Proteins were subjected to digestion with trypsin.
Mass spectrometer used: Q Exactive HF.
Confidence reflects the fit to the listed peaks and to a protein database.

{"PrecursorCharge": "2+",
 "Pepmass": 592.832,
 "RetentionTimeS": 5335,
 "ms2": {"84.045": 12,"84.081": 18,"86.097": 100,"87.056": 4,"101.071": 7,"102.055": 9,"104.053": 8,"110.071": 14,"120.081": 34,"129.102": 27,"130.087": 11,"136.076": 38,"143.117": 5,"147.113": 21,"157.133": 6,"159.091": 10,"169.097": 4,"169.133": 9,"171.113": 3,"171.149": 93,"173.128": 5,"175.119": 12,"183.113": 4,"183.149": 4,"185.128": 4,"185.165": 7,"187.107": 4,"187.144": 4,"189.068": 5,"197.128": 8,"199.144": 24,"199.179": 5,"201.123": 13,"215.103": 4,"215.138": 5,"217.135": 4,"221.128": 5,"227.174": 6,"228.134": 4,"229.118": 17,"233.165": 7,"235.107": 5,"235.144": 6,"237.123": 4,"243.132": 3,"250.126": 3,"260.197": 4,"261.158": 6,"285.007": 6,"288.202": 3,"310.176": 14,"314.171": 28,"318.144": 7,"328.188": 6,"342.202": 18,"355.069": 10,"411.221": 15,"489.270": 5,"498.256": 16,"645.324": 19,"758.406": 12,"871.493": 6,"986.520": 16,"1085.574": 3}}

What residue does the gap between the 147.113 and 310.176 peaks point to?
The peaks are 163.063 apart, matching tyrosine (Y) with residue mass 163.063.

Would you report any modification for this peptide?
None to report.

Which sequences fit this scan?
VVDLIFSTYK (confident)

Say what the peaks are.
{"imm. L/I": 86.097, "a2": 171.149, "imm. Y": 136.076, "imm. F": 120.081, "b3": 314.171, "y1-H2O": 129.102, "b2": 199.144, "y1": 147.113, "y5": 645.324, "internal-DLI": 342.202, "imm. K-NH3": 84.081, "internal-DL": 229.118, "y4": 498.256, "y8": 986.520, "y3": 411.221, "y2": 310.176, "internal-DL-CO": 201.123, "y6": 758.406, "y1-NH3": 130.087, "internal-IF-CO": 233.165, "internal-VDL": 328.188, "internal-IF": 261.158, "y7": 871.493, "internal-LI": 227.174, "internal-FS": 235.107, "internal-DLIF": 489.270, "internal-LI-CO": 199.179, "internal-VD": 215.103, "internal-VD-CO": 187.107}